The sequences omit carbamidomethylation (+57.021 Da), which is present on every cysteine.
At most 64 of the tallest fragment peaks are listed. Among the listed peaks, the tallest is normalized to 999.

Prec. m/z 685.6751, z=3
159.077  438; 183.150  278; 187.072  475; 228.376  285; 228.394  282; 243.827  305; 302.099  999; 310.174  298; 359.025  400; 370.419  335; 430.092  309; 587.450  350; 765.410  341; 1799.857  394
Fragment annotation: {"302.099": "b3", "187.072": "b2", "159.077": "a2", "765.410": "y7", "310.174": "y2"}
Proposed sequence: DADAPIFQVADFGLVADYK
Probability: 0.60
Lower-ranked matches: none

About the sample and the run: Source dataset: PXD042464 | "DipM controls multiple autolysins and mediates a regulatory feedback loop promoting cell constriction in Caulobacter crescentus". The sample analysed here came from Caulobacter vibrioides. Sample details: strain: NA1000 derivative; material: cells; extract: anti-FLAG co-immunoprecipitation after formaldehyde crosslinking. Proteins were digested with trypsin. The spectra come from Q Exactive Plus, and fragmentation was by HCD.